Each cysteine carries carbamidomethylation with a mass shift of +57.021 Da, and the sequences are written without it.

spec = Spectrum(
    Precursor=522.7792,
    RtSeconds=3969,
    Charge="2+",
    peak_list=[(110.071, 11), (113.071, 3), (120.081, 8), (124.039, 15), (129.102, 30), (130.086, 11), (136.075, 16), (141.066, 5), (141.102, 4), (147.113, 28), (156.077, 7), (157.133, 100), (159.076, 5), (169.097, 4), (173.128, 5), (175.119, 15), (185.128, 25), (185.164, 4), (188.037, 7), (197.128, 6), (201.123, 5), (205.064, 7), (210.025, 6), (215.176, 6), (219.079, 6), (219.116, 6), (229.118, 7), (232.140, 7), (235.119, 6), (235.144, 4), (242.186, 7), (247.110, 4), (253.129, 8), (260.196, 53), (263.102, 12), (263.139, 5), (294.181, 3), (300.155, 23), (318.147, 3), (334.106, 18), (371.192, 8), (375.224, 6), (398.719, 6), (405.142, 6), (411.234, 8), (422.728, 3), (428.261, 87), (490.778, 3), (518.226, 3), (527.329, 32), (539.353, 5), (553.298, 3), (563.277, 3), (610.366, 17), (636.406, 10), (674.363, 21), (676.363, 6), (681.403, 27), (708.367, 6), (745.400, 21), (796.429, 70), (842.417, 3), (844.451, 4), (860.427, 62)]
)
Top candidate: ALDAM(ox)VPVGR (55%) / AIDAM(ox)VPVGR (45%)
The I/L forms fit the peaks equally well.
Fragment ions, taking the likeliest candidate: y1+ +R at 175.119, y2+ +G at 232.140, y4+ +PV at 428.261, y5+ +V at 527.329, y6+ +M(ox) at 674.363, y7+ +A at 745.400, y8+ +D at 860.427, b2+ +AL at 185.128, b3+ +D at 300.155, b4+ +A at 371.192, b5+ +M(ox) at 518.226, y4-NH3+ at 411.234, y6-CH4SO+ at 610.366, y7-CH4SO+ at 681.403, y8-CH4SO+ at 796.429, y8-H2O+ at 842.417, b6-CH4SO+ at 553.298, a2+ at 157.133, p-CH4SO++ at 490.778, VP internal at 197.128, LD-CO internal at 201.123, AM(ox) internal at 219.079, M(ox)V-CO internal at 219.116, LD internal at 229.118, M(ox)V internal at 247.110, AM(ox)V internal at 318.147, DAM(ox) internal at 334.106

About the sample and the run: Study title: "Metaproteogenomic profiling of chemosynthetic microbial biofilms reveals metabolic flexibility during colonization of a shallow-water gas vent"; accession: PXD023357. Conditions of this sample: organism: microbial mat metagenome (Epsilon- and Gammaproteobacteria); material: filamentous microbial biofilm; setting: shallow-water marine gas vent, about 3 m depth; extract: total protein, Laemmli buffer and urea, in-gel trypsin digest; method: label-free nanoLC-MS/MS, C18, Q Exactive HF, data-dependent acquisition. Proteins were subjected to digestion with trypsin.